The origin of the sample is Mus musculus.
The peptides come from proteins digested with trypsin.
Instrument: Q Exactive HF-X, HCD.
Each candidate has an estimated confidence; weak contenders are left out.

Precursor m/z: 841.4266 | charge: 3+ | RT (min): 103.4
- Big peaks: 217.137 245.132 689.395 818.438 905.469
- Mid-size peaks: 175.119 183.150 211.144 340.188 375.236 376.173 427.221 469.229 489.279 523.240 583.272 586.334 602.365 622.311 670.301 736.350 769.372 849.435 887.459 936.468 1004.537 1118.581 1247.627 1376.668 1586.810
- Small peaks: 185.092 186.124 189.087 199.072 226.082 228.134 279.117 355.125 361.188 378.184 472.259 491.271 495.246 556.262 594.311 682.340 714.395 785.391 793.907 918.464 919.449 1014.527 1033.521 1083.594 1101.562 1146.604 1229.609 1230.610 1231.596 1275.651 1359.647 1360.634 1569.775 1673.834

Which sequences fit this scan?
{"MLMFVNISPLEENVSESLNSLR": "99%"}

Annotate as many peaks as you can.
  905.47 y8
  689.40 y6
  818.44 y7
  245.13 b2
  217.14 a2
  1004.54 y9
  489.28 y4
  1118.58 y10
  376.17 b3
  849.44 b7
  340.19 int PLE
  175.12 y1
  1247.63 y11
  583.27 int PLEEN
  183.15 int PL-CO
  602.37 y5
  469.23 int PLEE
  887.46 y8-H2O
  211.14 int PL
  1376.67 y12
  523.24 b4
  375.24 y3
  936.47 b8
  736.35 b6
  622.31 b5
  1586.81 y14
  427.22 int SPLE
  682.34 int PLEENV
  228.13 int NI
  793.91 y14(2+)
  785.39 y14-NH3(2+)
  279.12 int MF
  378.18 int MFV
  919.45 b8-NH3
  361.19 int FVN
  495.25 a4
  918.46 b8-H2O
  491.27 int LMFV
  1359.65 y12-NH3
  1569.78 y14-NH3
  594.31 a5
  1101.56 y10-NH3
  1146.60 b10
  185.09 int SP
  1673.83 y15
  1033.52 b9
  1229.61 y11-H2O
  1275.65 b11